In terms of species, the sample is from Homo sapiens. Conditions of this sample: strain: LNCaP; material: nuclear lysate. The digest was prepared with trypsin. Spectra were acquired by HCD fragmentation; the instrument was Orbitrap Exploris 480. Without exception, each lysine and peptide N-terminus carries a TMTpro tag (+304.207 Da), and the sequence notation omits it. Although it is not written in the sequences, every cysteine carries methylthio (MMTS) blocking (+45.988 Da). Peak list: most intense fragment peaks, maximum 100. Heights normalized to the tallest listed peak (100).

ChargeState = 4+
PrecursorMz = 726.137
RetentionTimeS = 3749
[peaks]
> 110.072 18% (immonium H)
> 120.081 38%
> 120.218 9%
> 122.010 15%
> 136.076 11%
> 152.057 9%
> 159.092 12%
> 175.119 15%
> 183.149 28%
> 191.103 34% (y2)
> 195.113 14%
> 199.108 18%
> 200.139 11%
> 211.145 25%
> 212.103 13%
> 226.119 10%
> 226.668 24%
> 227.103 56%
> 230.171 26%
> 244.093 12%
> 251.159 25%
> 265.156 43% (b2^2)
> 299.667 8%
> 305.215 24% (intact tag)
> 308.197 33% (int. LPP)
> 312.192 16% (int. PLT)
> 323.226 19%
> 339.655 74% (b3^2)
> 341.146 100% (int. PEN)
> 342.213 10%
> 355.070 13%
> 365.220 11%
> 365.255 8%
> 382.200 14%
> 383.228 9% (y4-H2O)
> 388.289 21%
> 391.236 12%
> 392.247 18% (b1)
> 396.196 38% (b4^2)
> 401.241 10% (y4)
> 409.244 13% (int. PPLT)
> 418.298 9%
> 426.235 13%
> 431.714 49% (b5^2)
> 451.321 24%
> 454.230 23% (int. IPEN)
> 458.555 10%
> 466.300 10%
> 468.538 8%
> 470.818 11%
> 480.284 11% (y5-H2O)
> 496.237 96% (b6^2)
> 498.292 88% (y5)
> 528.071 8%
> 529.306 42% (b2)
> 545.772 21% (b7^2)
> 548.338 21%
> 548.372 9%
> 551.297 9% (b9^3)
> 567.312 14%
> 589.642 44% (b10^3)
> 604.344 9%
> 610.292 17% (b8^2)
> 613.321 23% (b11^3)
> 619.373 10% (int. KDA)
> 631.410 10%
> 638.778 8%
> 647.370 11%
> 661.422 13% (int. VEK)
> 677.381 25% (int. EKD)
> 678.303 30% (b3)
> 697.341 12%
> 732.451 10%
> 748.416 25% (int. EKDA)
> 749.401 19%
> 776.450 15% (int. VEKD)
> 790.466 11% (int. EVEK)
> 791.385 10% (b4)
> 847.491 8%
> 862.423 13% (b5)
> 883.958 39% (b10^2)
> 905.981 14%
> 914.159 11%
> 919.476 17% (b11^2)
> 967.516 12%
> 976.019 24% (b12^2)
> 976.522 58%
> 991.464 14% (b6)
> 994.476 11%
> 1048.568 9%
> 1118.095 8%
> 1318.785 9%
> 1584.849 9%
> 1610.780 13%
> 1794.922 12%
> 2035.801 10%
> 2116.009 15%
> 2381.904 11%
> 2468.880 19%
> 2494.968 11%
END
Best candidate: SHCIAEVEKDAIPENLPPLTA
Confidence: 0.99
Mods: only the fixed ones | Chemical formula: C115[13C]14H211N27[15N]4O39S2 | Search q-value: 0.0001 | Source protein: Albumin (ALB, P02769) | Position in protein: 310-330 | Protein's organism: Bos taurus | Observed mass: 2900.519 Da | Order not fixed by the main ion series: P13-L16, P18-L19, T20-A21